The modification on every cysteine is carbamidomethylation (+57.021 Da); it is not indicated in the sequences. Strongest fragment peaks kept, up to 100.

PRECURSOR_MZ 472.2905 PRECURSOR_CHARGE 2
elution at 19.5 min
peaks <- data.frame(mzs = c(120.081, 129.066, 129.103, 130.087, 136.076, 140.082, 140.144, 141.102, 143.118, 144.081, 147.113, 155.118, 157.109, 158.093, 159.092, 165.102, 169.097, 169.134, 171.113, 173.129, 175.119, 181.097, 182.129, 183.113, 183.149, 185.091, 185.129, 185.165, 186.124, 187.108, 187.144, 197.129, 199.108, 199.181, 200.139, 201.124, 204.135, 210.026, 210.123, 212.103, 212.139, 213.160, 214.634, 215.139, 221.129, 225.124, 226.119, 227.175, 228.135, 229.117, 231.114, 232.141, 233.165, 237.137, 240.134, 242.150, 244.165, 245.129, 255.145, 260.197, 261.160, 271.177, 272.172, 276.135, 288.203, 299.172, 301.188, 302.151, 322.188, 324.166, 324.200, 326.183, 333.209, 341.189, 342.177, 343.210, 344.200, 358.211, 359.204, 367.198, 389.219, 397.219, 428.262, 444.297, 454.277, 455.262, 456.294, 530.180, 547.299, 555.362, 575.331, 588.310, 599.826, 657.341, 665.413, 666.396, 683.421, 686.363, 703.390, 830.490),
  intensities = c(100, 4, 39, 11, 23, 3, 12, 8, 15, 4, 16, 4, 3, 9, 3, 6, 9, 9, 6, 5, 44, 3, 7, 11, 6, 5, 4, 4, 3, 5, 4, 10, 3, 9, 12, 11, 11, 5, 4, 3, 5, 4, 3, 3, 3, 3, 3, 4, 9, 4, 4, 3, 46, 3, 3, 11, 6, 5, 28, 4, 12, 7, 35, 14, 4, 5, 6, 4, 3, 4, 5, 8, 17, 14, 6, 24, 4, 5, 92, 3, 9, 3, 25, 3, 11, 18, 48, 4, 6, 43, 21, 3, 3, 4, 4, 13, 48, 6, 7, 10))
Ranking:
1. LFQVLAPR | 99%
Chemical formula: C45H74N12O10
Calculated monoisotopic mass: 942.5651 Da
Precursor error: +1.4 ppm
Explained intensity: 47%
Cleavages seen: 7 of 7
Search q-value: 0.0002
Species: Homo sapiens
Measured neutral mass: 942.566 Da
Fragment ions: 120.081 [imm F], 141.102 [int(AP-CO)], 157.109 [y1-H2O], 158.093 [y1-NH3], 169.097 [int(AP)], 175.119 [y1], 185.129 [int(LA)], 185.165 [int(VL-CO)], 200.139 [int(QV-CO)], 213.160 [int(VL)], 228.135 [int(QV)], 233.165 [a2], 255.145 [y2-NH3], 261.160 [b2], 272.172 [y2], 276.135 [int(FQ)], 326.183 [y3-NH3], 343.210 [y3], 389.219 [b3], 456.294 [y4], 555.362 [y5], 666.396 [y6-NH3], 683.421 [y6], 830.490 [y7]

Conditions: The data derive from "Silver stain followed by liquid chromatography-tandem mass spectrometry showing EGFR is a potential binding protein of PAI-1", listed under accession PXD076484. The sample originates from Homo sapiens. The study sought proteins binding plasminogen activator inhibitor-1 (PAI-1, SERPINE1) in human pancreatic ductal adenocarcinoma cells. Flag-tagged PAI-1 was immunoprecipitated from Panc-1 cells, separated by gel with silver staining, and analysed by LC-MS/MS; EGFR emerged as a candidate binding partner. Sample details: strain: Panc-1; material: pancreatic ductal adenocarcinoma cells; treatment: pull-down with bait Flag-PAI-1; extract: anti-Flag immunoprecipitate. Digestion was done with trypsin. Precursors were fragmented using HCD; instrument: Q Exactive Plus.